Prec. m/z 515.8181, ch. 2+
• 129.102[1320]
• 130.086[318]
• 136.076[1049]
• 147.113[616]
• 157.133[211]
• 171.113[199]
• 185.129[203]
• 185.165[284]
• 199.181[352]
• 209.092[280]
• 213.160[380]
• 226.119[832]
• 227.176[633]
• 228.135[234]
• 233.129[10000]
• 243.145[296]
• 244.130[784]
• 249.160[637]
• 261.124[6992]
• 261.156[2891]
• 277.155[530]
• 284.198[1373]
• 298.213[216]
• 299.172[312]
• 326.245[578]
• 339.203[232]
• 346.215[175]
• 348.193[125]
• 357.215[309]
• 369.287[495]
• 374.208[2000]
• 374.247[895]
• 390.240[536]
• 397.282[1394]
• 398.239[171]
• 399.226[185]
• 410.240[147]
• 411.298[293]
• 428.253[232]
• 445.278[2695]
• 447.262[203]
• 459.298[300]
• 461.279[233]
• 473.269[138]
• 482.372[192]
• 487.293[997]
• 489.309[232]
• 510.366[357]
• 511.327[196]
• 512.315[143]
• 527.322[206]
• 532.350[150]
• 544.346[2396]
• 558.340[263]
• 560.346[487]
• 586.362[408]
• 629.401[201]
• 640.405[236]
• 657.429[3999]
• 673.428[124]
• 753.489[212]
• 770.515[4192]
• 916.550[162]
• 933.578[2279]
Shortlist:
- PYILVALNK (99%)
Modifications: none
Molecular formula: C50H83N11O12
Monoisotopic mass: 1029.6223 Da
Matched intensity: 89%
Backbone bonds with an ion: 7 of 8
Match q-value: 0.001
From protein: Elongation factor Tu (tuf, P9WNN1)
Measured neutral mass: 1029.622 Da
Residues the ladder does not order: A6-L7
Ions assigned: 147.113 -> y1+, 261.156 -> y2+, 445.278 -> y4+, 544.346 -> y5+, 657.429 -> y6+, 770.515 -> y7+, 933.578 -> y8+, 261.124 -> b2+, 374.208 -> b3+, 487.293 -> b4+, 586.362 -> b5+, 129.102 -> y1-H2O+, 130.086 -> y1-NH3+, 243.145 -> y2-H2O+, 244.130 -> y2-NH3+, 357.215 -> y3-NH3+, 428.253 -> y4-NH3+, 527.322 -> y5-NH3+, 640.405 -> y6-NH3+, 753.489 -> y7-NH3+, 916.550 -> y8-NH3+, 233.129 -> a2+, 346.215 -> a3+, 459.298 -> a4+, 157.133 -> internal AL-CO, 171.113 -> internal VA, 185.129 -> internal AL, 185.165 -> internal LV-CO, 199.181 -> internal IL-CO, 213.160 -> internal LV, 227.176 -> internal IL, 228.135 -> internal LN, 249.160 -> internal YI-CO, 277.155 -> internal YI, 284.198 -> internal LVA, 299.172 -> internal ALN, 326.245 -> internal ILV, 390.240 -> internal YIL, 397.282 -> internal ILVA, 398.239 -> internal VALN, 489.309 -> internal YILV, 136.076 -> Y immonium

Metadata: Taxonomy: Mycobacterium tuberculosis H37Rv. Digest: trypsin. Mass spectrometer: Orbitrap Eclipse.